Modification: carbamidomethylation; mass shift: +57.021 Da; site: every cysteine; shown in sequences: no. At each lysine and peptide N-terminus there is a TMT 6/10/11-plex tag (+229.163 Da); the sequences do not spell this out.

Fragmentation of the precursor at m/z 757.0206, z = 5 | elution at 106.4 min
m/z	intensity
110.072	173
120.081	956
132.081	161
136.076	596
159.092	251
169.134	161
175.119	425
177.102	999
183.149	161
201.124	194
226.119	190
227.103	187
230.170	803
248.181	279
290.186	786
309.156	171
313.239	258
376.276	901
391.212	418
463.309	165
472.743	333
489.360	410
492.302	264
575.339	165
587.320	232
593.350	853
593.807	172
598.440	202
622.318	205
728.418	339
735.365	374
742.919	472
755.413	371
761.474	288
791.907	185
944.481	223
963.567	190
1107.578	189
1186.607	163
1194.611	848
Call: GHGTQAYIEGPELPAGTAIAVLEDVVTTGGSALK
ID confidence: strong, 90%
Modifications: only the fixed ones | Formula: C162[13C]8H276N40[15N]2O54 | Calculated monoisotopic mass: 3780.0351 Da | Error: +8.3 ppm | Bond coverage: 10 of 33 | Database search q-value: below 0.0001 | Precursor neutral mass: 3780.067 Da | Order not fixed by the main ion series: G1-A6, I8-E9, P11-E12, P14-V26, G29-A32
Assignments: [(110.072, "Imm-H"), (136.076, "Imm-Y"), (226.119, "internal PAG"), (230.170, "whole tag"), (376.276, "y1+"), (391.212, "b6++"), (472.743, "b7++"), (489.360, "y2+"), (593.807, "b9++"), (622.318, "b10++"), (735.365, "b12++"), (761.474, "y6+"), (791.907, "b13++"), (944.481, "b7+"), (963.567, "y8+"), (1186.607, "b9+")]

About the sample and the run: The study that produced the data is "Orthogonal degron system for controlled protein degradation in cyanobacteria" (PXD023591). The biological material was derived from Synechococcus elongatus PCC 7942 = FACHB-805. Sample conditions: strain: PCC 7942; method: TMT labelling, nanoLC-MS/MS Q Exactive HF-X, HCD DDA; mixed conditions: uninduced, 2 h induced, 4 h induced degron system (3 replicates each). The proteins were cleaved with trypsin.